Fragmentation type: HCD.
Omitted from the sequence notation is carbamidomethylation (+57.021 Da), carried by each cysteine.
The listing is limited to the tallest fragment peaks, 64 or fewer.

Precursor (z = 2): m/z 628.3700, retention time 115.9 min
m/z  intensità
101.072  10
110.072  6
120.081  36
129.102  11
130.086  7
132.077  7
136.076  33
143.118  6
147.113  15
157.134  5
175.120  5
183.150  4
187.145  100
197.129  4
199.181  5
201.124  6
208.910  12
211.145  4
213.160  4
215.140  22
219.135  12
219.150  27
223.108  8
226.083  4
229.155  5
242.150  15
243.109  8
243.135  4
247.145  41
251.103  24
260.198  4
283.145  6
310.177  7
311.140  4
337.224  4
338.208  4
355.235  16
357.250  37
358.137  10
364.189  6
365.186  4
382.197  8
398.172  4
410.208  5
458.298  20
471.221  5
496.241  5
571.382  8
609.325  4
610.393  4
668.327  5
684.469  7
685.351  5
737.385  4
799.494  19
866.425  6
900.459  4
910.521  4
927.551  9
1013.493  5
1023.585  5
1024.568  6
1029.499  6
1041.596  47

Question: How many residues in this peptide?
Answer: Residues: 11.

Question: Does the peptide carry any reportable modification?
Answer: Yes, deamidation on N5.

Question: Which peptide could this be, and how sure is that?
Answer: TINQN(+0.98)LLTPLK (near certain)

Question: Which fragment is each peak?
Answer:
y1	147.113
y2	260.198
y3	357.250
y4	458.298
y5	571.382
y6	684.469
y7	799.494
y8	927.551
y9	1041.596
b2	215.140
b6	685.351
y1-H2O	129.102
y1-NH3	130.086
y8-NH3	910.521
y9-H2O	1023.585
y9-NH3	1024.568
b2-H2O	197.129
b6-NH3	668.327
a2	187.145
int. PL-CO	183.150
int. PL	211.145
int. NQ	243.109
int. NQN(+0.98)	358.137
int. INQN(+0.98)	471.221
Q immonium	101.072

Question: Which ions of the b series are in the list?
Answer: b2 and b6.

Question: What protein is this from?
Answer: Keratin, type II cytoskeletal 78 (KRT78, Q8N1N4), residues 87 to 97.